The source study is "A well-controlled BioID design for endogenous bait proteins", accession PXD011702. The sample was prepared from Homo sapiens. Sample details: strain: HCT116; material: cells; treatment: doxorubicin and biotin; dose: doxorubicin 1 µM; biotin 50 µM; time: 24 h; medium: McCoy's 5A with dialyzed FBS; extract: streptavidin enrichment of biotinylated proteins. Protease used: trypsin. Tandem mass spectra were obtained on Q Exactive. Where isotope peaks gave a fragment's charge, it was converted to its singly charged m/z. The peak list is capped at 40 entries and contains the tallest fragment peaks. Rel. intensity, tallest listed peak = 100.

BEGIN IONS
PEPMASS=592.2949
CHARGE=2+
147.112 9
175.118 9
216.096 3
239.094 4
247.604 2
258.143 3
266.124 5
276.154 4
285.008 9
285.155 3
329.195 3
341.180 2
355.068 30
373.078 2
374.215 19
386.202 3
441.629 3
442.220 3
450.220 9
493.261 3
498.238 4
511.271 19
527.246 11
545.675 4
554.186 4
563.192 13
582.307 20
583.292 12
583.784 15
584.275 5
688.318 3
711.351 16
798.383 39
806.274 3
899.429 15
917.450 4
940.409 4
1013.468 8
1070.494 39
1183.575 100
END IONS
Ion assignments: 175.118: y1, 374.215: y4, 511.271: y5, 582.307: y6, 711.351: y7, 798.383: y8, 899.429: y9, 450.220: y9^2, 1013.468: y10, 1070.494: y11, 285.155: b3, 386.202: b4, 498.238: y10-H2O^2, 583.292: p-H2O^2, 583.784: p-NH3^2, 1183.575: p, 216.096: int(NT), 266.124: int(AHG)
Putative peptide: LGNTSEAHGAAR
Confidence in the match: 99%
Formula: C47H78N18O18
Precursor mass error: +0.9 ppm
Matched intensity: 72%
Backbone bonds with an ion: 9 of 11
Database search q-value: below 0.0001
Protein match: WAS/WASL-interacting protein family member 3 (WIPF3, A6NGB9)
Neutral mass: 1182.575 Da